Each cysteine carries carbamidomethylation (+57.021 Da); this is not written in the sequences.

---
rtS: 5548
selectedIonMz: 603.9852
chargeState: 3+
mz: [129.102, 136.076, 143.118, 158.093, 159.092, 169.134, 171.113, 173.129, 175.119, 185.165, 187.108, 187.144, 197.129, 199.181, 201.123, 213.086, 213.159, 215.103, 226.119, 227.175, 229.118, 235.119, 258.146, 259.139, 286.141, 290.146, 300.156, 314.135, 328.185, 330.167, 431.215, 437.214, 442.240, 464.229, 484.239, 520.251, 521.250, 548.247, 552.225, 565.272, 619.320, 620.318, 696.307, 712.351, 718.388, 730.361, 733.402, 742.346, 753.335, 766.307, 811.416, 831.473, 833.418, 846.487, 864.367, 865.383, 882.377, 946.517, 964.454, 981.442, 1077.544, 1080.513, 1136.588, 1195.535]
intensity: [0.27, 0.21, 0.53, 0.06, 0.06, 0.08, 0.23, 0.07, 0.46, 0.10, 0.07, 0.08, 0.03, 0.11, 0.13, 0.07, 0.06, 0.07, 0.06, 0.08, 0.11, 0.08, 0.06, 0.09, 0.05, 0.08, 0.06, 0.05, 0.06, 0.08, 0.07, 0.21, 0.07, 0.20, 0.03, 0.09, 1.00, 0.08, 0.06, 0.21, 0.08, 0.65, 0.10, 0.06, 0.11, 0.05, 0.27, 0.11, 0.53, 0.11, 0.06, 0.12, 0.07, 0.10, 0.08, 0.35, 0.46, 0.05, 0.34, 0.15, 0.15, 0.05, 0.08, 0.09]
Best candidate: MDPHAVDVVLLVGGMTR (99%)
Modified residues: none
Error: +3.3 ppm
Matched intensity: 40%
Backbone bonds with an ion: 8 of 16
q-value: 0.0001
Protein's organism: Myxococcus xanthus
Precursor neutral mass: 1808.934 Da
Peak annotations:
mz,ion
175.119,y1
464.229,y4
521.250,y5
620.318,y6
733.402,y7
846.487,y8
552.225,b5
865.383,b8
964.454,b9
1077.544,b10
158.093,y1-NH3
259.139,y2-NH3
286.141,int. AVD
520.251,int. PHAVD
619.320,int. PHAVDV
Probable co-eluting peptide: GLETTLDVVEGMQFDR, 3+, precursor 603.96. Ions: b2 171.113, y2 290.146, b3 300.156, y3 437.214, y4 565.272, b7 730.361, y6 753.335, y7 882.377, y8 981.442, y9 1080.513, y10 1195.535

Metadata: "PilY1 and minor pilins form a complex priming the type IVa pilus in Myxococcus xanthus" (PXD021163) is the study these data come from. The biological material was derived from Myxococcus xanthus DK 1622. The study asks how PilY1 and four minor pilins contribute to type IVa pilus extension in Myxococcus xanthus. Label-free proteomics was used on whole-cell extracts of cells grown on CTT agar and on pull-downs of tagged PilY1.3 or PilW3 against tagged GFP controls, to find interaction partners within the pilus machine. Recorded for this sample: strain: DK1622 derivative. Protease used: trypsin. Instrument for these spectra: Q Exactive.